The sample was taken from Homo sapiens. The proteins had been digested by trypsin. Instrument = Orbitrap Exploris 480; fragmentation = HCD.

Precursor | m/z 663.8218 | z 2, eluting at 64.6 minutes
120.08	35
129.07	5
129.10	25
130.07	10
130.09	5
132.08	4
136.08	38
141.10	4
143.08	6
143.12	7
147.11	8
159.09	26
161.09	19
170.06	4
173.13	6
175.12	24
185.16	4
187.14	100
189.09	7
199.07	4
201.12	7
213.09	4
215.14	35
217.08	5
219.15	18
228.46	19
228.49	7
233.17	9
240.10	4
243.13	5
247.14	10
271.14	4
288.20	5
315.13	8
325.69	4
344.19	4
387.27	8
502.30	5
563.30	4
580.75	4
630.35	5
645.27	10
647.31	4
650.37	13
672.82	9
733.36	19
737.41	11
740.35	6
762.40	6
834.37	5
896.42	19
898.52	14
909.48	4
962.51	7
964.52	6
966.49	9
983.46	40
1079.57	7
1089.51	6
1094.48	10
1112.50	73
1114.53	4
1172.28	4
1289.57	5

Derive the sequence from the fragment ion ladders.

For the precursor at m/z 663.8218 in charge state 2+, the neutral mass is 1325.629 Da.

y ions: C-terminus first, starting mass water plus a proton (19.018):
y1 175.12: +156.10 = R
y2 288.20: +113.08 = L/I
y3 387.27: +99.07 = V
y4 502.30: +115.03 = D
y5 630.35: +128.05 = Q
y6 733.36: +103.01 = C
y7 896.42: +163.06 = Y
y8 983.46: +87.04 = S
y9 1112.50: +129.04 = E
From the final y ion to the full peptide (MH+): 214.14 = possibly L/I + T

From the N-terminus, the b series, with one proton (1.007) as its origin:
b2 215.14: +214.13 = possibly L/I + T
b3 344.19: +129.05 = E

Sequence with mass gaps: [214.13]ESYCQDVLR. L = Leu or Ile.

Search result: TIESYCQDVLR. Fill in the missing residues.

TI weighs 214.132, for the gap of 214.13.
Whole peptide: calculated 1325.629 Da, measured 1325.629.

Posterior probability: 99%
Fragment matches:
136.08 → immonium Y
175.12 → y1
187.14 → a2
189.09 → int ES-CO
199.07 → int ES-H2O
215.14 → b2
217.08 → int ES
243.13 → int IE
288.20 → y2
344.19 → b3
387.27 → y3
502.30 → y4
630.35 → y5
733.36 → y6
896.42 → y7
983.46 → y8
1094.48 → y9-H2O
1112.50 → y9